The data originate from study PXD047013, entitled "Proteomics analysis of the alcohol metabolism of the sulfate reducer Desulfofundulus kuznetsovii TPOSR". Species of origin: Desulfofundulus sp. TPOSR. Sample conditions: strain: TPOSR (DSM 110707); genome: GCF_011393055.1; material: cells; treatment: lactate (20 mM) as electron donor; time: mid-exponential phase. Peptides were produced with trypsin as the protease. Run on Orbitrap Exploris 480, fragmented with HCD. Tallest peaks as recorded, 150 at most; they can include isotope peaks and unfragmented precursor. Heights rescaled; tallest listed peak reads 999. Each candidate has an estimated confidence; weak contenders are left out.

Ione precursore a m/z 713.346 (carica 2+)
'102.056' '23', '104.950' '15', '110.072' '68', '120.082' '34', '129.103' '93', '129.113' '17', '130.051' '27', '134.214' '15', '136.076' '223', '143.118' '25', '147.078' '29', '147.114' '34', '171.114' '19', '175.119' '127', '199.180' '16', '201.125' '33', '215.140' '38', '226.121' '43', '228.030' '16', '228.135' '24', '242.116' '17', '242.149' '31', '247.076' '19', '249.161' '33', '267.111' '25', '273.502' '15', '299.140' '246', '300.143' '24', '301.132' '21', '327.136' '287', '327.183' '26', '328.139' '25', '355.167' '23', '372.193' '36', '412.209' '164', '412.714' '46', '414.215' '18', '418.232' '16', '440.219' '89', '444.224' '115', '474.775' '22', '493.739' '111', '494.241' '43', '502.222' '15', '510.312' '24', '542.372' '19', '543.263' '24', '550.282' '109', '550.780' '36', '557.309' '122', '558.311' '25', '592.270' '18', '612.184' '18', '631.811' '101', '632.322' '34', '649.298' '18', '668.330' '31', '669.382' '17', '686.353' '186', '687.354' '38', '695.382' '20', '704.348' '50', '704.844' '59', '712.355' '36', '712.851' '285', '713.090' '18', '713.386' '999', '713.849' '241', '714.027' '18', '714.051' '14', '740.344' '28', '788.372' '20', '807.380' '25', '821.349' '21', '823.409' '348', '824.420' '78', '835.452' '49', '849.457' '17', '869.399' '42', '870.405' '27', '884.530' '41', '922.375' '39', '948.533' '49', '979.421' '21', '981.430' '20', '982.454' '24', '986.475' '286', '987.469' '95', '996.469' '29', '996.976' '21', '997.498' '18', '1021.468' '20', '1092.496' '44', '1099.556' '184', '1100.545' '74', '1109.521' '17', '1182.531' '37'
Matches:
* YYLYHELGPDR 99%
PTMs: none
Monoisotopic mass: 1424.6725 Da
Share of listed intensity explained: 53%
Cleavages seen: 8 of 10
Protein: Heterodisulfide reductase (GFC01_12475, A0A6N7ISK2)
Residues: 124-134
Peptide ends: one end was not made by the enzyme
Peak labels: 102.056 -> imm. E, 110.072 -> imm. H, 129.113 -> imm. R, 136.076 -> imm. Y, 143.118 -> internal LG-CO, 171.114 -> internal LG, 175.119 -> y1, 267.111 -> internal HE, 299.140 -> a2, 300.143 -> a2 iso1, 301.132 -> internal YH, 327.136 -> b2, 328.139 -> b2 iso1, 412.209 -> y7 2+, 412.714 -> y7 2+ iso1, 414.215 -> internal LYH, 440.219 -> b3, 444.224 -> y4, 493.739 -> y8 2+, 494.241 -> y8 2+ iso1, 550.282 -> y9 2+, 550.780 -> y9 2+ iso1, 557.309 -> y5, 558.311 -> y5 iso1, 631.811 -> y10 2+, 668.330 -> y6-H2O, 686.353 -> y6, 687.354 -> y6 iso1, 704.348 -> p-H2O 2+, 704.844 -> p-H2O 2+ iso1, 740.344 -> b5, 823.409 -> y7, 824.420 -> y7 iso1, 869.399 -> b6, 870.405 -> b6 iso1, 986.475 -> y8, 1021.468 -> b8-H2O, 1099.556 -> y9